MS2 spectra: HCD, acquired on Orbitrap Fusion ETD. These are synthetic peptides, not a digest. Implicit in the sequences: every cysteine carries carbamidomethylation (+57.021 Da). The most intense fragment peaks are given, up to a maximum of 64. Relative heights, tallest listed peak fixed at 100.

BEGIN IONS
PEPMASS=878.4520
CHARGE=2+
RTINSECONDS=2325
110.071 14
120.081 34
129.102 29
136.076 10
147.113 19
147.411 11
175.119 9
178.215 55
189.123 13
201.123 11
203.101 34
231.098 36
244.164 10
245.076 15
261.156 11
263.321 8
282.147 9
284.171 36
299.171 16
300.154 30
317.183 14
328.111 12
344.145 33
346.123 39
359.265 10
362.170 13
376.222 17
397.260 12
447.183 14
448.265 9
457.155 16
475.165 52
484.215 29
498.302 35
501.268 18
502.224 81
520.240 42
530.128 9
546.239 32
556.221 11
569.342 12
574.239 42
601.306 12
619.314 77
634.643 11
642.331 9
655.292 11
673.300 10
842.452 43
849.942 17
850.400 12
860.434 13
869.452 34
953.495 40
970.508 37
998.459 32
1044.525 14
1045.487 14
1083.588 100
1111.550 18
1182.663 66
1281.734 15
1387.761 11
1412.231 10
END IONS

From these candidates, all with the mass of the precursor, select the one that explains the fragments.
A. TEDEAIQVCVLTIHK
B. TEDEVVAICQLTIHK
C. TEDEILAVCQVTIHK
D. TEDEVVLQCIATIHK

Answer: D
b and y ions matched in the spectrum: 8 for A, 12 for B, 8 for C and 15 for D.

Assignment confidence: 99%
Peak identities: 147.113: y1; 284.171: y2; 397.260: y3; 498.302: y4; 569.342: y5; 842.452: y7; 970.508: y8; 1083.588: y9; 1182.663: y10; 1281.734: y11; 231.098: b2; 346.123: b3; 475.165: b4; 574.239: b5; 673.300: b6; 129.102: y1-H2O; 953.495: y8-NH3; 328.111: b3-H2O; 457.155: b4-H2O; 556.221: b5-H2O; 655.292: b6-H2O; 203.101: a2; 546.239: a5; 869.452: prec-H2O²⁺; 245.076: internal ED; 344.145: internal DEV; 110.071: H immonium